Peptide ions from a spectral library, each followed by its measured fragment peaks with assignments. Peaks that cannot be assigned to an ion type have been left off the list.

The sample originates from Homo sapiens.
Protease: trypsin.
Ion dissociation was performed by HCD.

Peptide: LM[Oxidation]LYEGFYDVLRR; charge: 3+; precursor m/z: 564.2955
<peaks>
> m/z 715.876 intensiteit 100 y11(2+)
> m/z 659.334 intensiteit 43 y10(2+)
> m/z 136.076 intensiteit 22 imm(Y)
> m/z 120.081 intensiteit 22 imm(F)
> m/z 261.127 intensiteit 22 b2
> m/z 513.281 intensiteit 21 y8(2+)
> m/z 542.961 intensiteit 16 precursor-CH4SO(3+)
> m/z 175.119 intensiteit 15 y1
> m/z 197.129 intensiteit 15 b2-CH4SO
> m/z 789.895 intensiteit 15 y12(2+) iso1
> m/z 757.394 intensiteit 14 y12-CH4SO(2+)
> m/z 577.803 intensiteit 13 y9(2+)
> m/z 789.394 intensiteit 11 y12(2+)
> m/z 272.190 intensiteit 10 y4(2+)
> m/z 249.160 intensiteit 9 internal LY-CO
> m/z 543.372 intensiteit 8 y4
> m/z 374.211 intensiteit 5 b3
> m/z 1008.529 intensiteit 4 y8-NH3
> m/z 102.056 intensiteit 4 imm(E)
> m/z 233.133 intensiteit 4 a2
> m/z 569.298 intensiteit 4 y9-H2O(2+) iso1
> m/z 568.800 intensiteit 4 y9-H2O(2+)
> m/z 1137.574 intensiteit 3 y9-NH3
> m/z 277.155 intensiteit 3 internal LY
</peaks>
Confidence in the match: confident

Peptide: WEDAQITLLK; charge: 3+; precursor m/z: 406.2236
<peaks>
> m/z 147.113 intensiteit 100 y1
> m/z 474.329 intensiteit 96 y4
> m/z 260.197 intensiteit 92 y2
> m/z 159.092 intensiteit 73 imm(W)
> m/z 129.102 intensiteit 65 y1-H2O
> m/z 187.144 intensiteit 51 y3(2+)
> m/z 130.087 intensiteit 48 y1-NH3
> m/z 431.156 intensiteit 39 b3
> m/z 316.130 intensiteit 37 b2
> m/z 373.281 intensiteit 34 y3
> m/z 502.194 intensiteit 33 b4
> m/z 587.413 intensiteit 27 y5
> m/z 310.213 intensiteit 21 internal ITL-H2O
> m/z 101.072 intensiteit 17 imm(Q)
> m/z 288.134 intensiteit 15 a2
> m/z 242.187 intensiteit 13 y2-H2O
> m/z 613.226 intensiteit 12 b5-NH3
> m/z 630.252 intensiteit 11 b5
> m/z 328.224 intensiteit 10 internal ITL
</peaks>
Confidence in the match: confident

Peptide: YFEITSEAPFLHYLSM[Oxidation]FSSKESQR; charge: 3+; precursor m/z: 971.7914
<peaks>
> m/z 283.144 intensiteit 100 a2
> m/z 311.139 intensiteit 69 b2
> m/z 440.181 intensiteit 61 b3
> m/z 136.076 intensiteit 46 imm(Y)
> m/z 1181.060 intensiteit 32 y20(2+)
> m/z 986.983 intensiteit 27 y16(2+)
> m/z 1149.066 intensiteit 24 y20-CH4SO(2+)
> m/z 954.983 intensiteit 21 y16-CH4SO(2+)
> m/z 1022.499 intensiteit 20 y17(2+)
> m/z 808.882 intensiteit 17 y13(2+) iso1
> m/z 120.081 intensiteit 17 imm(F)
> m/z 1615.746 intensiteit 16 y13
> m/z 1414.692 intensiteit 16 y12-CH4SO
> m/z 1138.548 intensiteit 16 y10-CH4SO
> m/z 277.118 intensiteit 16 internal FE
> m/z 1478.702 intensiteit 15 y12
> m/z 1130.534 intensiteit 15 y19(2+)
> m/z 1098.539 intensiteit 15 y19-CH4SO(2+)
> m/z 1202.539 intensiteit 14 y10
> m/z 1251.631 intensiteit 13 y11-CH4SO
> m/z 1315.621 intensiteit 13 y11
> m/z 808.381 intensiteit 12 y13(2+)
> m/z 1552.752 intensiteit 12 y13-CH4SO iso1
> m/z 175.119 intensiteit 12 y1
> m/z 215.139 intensiteit 12 internal IT
> m/z 968.482 intensiteit 11 y8
> m/z 1206.115 intensiteit 11 y21-CH4SO(2+) iso1
> m/z 1237.604 intensiteit 11 y21(2+)
> m/z 1551.758 intensiteit 10 y13-CH4SO
> m/z 1270.122 intensiteit 10 y22-CH4SO(2+)
> m/z 990.504 intensiteit 9 y17-CH4SO(2+)
> m/z 1908.947 intensiteit 8 y16-CH4SO
> m/z 1172.550 intensiteit 8 y20-NH3(2+)
> m/z 1302.122 intensiteit 8 y22(2+)
> m/z 1972.942 intensiteit 7 y16
> m/z 1115.516 intensiteit 7 y9
> m/z 495.270 intensiteit 7 internal PFLH
> m/z 1087.026 intensiteit 7 y18(2+)
> m/z 390.207 intensiteit 7 y3
> m/z 389.167 intensiteit 6 internal TSEA
> m/z 1375.650 intensiteit 6 y23(2+)
> m/z 978.476 intensiteit 5 y16-NH3(2+)
> m/z 519.253 intensiteit 5 y4
> m/z 658.333 intensiteit 5 internal PFLHY
> m/z 1205.612 intensiteit 5 y21-CH4SO(2+)
> m/z 245.129 intensiteit 5 internal PF
> m/z 288.119 intensiteit 5 internal SEA
> m/z 821.415 intensiteit 5 y7
> m/z 1055.022 intensiteit 4 y18-CH4SO(2+)
</peaks>
Confidence in the match: fairly confident

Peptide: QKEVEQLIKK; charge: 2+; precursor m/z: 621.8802
<peaks>
> m/z 613.368 intensiteit 100 precursor-NH3(2+)
> m/z 612.873 intensiteit 51 precursor-H2O(2+)
> m/z 129.103 intensiteit 47 y1-H2O
> m/z 986.594 intensiteit 19 y8
> m/z 275.209 intensiteit 19 y2
> m/z 239.151 intensiteit 17 b2-H2O
> m/z 147.113 intensiteit 15 y1
> m/z 240.134 intensiteit 14 b2-NH3
> m/z 857.551 intensiteit 13 y7
> m/z 369.178 intensiteit 6 b3-NH3
> m/z 951.532 intensiteit 6 b8-H2O iso1
> m/z 758.484 intensiteit 6 y6
> m/z 950.534 intensiteit 5 b8-H2O
> m/z 130.087 intensiteit 5 y1-NH3
> m/z 388.292 intensiteit 4 y3
> m/z 386.205 intensiteit 4 b3
> m/z 629.439 intensiteit 4 y5
> m/z 357.179 intensiteit 3 internal VEQ
</peaks>
Confidence in the match: confident